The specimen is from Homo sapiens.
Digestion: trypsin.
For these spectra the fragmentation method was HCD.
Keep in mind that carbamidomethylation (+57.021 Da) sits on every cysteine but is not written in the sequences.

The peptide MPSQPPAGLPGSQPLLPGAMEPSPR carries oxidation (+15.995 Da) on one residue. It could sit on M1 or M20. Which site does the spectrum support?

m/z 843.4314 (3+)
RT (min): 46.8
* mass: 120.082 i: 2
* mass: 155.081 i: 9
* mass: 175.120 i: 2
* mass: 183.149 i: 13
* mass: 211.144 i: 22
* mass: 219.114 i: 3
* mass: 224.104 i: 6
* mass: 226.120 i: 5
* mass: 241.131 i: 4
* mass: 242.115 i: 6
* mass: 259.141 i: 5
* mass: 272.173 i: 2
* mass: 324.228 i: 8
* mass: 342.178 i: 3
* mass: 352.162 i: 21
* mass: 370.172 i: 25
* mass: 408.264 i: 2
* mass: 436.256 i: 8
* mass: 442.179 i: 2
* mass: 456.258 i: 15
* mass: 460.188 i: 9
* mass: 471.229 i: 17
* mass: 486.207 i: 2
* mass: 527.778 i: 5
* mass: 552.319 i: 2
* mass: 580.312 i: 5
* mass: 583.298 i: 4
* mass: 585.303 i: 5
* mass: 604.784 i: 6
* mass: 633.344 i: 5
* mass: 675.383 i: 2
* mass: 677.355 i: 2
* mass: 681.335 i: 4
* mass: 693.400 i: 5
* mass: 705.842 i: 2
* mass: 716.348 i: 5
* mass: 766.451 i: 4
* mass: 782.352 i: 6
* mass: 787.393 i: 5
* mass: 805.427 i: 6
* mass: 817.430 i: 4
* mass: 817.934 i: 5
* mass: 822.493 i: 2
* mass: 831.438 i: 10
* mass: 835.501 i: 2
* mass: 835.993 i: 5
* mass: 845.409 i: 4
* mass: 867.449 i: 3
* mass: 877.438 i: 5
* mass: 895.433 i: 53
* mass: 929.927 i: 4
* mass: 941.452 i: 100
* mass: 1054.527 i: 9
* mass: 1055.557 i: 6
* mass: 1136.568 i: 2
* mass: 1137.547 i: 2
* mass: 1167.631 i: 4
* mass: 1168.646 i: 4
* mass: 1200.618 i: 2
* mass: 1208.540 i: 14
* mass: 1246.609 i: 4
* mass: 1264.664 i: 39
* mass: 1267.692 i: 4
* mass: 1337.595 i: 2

b9 at 895.433, y9 at 941.452 and y12 at 1264.664 will fit M1 but will not fit M20. The residue carrying it is M1: M(ox)PSQPPAGLPGSQPLLPGAMEPSPR.

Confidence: secure, 99%
Matched peaks:
- 155.081: int(PG)
- 175.120: y1
- 183.149: int(LP-CO)
- 211.144: int(LP)
- 224.104: int(PGS-H2O)
- 226.120: int(QP)
- 242.115: int(PGS)
- 272.173: y2
- 324.228: int(PLL)
- 342.178: y3-NH3
- 370.172: int(PGSQ)
- 436.256: int(PPAGL)
- 442.179: b4-H2O
- 456.258: y4
- 460.188: b4
- 471.229: y9 2+
- 486.207: int(PGAME)
- 527.778: y10 2+
- 580.312: int(PGSQPL)
- 585.303: y5
- 716.348: y6
- 782.352: b8
- 787.393: y7
- 817.430: y16 2+
- 817.934: y16 2+ M+1
- 831.438: b9-CH4SO
- 867.449: a9
- 877.438: b9-H2O
- 895.433: b9
- 941.452: y9
- 1054.527: y10
- 1136.568: b12
- 1167.631: y11
- 1246.609: b13-H2O
- 1264.664: y12